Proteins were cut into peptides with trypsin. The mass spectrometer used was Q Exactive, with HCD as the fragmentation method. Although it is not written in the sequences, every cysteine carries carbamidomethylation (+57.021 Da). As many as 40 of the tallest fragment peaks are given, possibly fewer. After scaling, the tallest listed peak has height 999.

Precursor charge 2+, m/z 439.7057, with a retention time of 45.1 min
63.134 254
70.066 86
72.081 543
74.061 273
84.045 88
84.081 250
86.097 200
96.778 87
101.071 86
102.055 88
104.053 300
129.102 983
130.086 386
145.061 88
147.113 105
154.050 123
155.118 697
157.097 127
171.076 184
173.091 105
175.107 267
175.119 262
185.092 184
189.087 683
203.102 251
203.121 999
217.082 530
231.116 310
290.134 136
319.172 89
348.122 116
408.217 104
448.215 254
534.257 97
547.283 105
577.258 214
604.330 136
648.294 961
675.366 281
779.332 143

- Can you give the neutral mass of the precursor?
  877.397 Da, i.e. (m/z − 1.00728) × 2.

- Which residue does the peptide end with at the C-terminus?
  Arginine (R).

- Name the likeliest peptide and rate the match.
  1. VMAEASDR | very high, 99%

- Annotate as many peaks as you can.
  203.12 → a(2)+
648.29 → y(6)+
72.08 → imm(V)
231.12 → b(2)+
104.05 → imm(M)
175.12 → y(1)+
448.22 → y(4)+
577.26 → y(5)+
779.33 → y(7)+
84.05 → imm(E-H2O)
102.06 → imm(E)